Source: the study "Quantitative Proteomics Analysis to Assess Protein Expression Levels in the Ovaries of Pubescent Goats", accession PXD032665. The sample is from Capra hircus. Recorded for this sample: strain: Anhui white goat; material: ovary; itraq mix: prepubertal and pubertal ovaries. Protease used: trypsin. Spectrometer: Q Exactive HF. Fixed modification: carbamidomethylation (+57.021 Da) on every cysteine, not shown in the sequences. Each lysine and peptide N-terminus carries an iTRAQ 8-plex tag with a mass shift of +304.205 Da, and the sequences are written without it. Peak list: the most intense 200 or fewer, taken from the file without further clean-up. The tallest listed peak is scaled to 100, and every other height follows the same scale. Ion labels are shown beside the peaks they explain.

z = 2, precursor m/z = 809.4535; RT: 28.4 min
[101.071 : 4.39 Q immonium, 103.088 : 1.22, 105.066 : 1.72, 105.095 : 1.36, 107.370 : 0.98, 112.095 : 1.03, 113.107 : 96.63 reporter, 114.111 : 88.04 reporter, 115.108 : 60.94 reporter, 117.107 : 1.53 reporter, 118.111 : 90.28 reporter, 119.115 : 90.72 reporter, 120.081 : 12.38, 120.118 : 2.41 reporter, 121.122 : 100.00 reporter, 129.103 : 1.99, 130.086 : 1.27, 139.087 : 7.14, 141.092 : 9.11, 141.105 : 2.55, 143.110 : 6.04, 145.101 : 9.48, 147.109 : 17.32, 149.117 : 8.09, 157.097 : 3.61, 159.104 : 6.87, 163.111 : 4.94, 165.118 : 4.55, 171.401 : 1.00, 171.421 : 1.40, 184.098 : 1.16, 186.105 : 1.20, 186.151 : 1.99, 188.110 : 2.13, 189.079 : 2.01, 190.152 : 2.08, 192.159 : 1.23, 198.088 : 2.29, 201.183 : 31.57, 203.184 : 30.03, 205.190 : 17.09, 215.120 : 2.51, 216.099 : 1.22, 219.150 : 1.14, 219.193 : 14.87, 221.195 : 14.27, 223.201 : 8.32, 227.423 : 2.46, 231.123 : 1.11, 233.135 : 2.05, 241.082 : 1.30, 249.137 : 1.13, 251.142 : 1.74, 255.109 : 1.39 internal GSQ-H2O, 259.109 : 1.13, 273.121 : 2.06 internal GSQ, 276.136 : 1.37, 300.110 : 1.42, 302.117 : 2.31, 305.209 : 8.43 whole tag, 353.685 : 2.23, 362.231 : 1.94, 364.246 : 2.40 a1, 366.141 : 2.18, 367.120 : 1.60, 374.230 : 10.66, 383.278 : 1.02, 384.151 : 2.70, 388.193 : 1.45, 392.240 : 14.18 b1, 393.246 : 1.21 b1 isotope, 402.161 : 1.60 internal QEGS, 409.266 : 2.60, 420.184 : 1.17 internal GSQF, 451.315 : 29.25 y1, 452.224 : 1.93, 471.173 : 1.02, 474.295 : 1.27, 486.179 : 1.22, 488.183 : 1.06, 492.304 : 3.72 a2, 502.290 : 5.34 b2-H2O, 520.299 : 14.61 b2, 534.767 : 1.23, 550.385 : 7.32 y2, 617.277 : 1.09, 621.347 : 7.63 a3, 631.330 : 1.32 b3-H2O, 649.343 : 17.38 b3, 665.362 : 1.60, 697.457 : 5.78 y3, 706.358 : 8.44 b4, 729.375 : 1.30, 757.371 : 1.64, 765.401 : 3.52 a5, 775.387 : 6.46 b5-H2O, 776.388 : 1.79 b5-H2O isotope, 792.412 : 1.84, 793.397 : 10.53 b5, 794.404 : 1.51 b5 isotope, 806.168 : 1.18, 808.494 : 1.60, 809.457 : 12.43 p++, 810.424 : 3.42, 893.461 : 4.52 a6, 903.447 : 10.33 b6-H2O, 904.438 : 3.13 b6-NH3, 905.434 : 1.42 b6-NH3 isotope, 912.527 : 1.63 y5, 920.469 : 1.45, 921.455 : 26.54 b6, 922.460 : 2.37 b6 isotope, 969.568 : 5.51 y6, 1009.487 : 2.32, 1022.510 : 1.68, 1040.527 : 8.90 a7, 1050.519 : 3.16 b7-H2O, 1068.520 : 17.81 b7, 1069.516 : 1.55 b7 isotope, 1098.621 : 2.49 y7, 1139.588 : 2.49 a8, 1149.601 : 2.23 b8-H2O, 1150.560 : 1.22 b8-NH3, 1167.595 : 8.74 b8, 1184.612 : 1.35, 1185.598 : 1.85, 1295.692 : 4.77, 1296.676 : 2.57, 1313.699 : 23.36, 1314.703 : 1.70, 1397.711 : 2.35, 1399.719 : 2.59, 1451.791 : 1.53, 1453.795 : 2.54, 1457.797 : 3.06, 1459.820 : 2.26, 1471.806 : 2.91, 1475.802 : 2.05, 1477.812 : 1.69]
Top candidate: SQEGSQFVK (confidence 99%)
Mods: only the fixed ones; Chemical formula: C57[13C]14H116N18[15N]2O22; Calculated monoisotopic mass: 1616.8983 Da; Precursor mass error: -3.6 ppm; Explained intensity: 69%; Measured neutral mass: 1616.892 Da; Residues the ladder does not order: none